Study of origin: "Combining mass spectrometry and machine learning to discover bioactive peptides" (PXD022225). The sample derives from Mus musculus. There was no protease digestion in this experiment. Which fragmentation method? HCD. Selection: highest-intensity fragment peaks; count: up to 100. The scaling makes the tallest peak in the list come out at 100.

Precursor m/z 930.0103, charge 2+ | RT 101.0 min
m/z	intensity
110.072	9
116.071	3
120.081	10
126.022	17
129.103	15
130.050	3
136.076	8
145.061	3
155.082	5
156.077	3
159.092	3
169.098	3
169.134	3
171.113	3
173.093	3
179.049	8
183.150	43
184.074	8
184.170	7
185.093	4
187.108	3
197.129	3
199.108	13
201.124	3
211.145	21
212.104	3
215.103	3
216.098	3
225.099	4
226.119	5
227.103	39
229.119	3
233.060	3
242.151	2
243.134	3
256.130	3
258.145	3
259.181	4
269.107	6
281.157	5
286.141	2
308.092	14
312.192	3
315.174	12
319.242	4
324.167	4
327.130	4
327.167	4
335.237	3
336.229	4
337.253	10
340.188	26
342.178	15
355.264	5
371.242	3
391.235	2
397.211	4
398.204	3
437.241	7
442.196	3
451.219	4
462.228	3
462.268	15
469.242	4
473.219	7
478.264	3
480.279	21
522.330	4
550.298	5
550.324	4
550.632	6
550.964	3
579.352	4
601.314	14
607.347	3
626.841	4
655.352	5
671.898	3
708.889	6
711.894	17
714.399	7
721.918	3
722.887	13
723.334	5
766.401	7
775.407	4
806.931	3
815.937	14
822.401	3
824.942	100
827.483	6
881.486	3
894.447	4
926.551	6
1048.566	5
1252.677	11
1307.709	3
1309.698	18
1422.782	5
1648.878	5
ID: PIPELGPNDVLLKMHSV (prob. 0.99)
Mods: none; Chemical formula: C84H139N21O24S; Calculated mass: 1858.0023 Da; Error: +2.0 ppm; Protein match: Sorbitol dehydrogenase (Sord, Q64442); Residues: 26-42; Observed mass: 1858.006 Da; Order not fixed by the main ion series: P3-E4, P7-D9, H15-V17
What each peak is:
342.178 y3
473.219 y4
601.314 y5
714.399 y6
827.483 y7
926.551 y8
1252.677 y11
626.841 y11^2
1309.698 y12
655.352 y12^2
1422.782 y13
711.894 y13^2
1648.878 y15
824.942 y15^2
881.486 y16^2
211.145 b2
437.241 b4
550.324 b5
607.347 b6
187.108 y2-H2O
324.167 y3-H2O
815.937 y15-H2O^2
183.150 a2
522.330 a5
579.352 a6
155.082 int. GP
171.113 int. LG
199.108 int. PE-CO
212.104 int. PN
215.103 int. DV
225.099 int. HS
227.103 int. PE
243.134 int. EL
269.107 int. MH
327.130 int. PND
340.188 int. IPE
397.211 int. PELG
110.072 imm H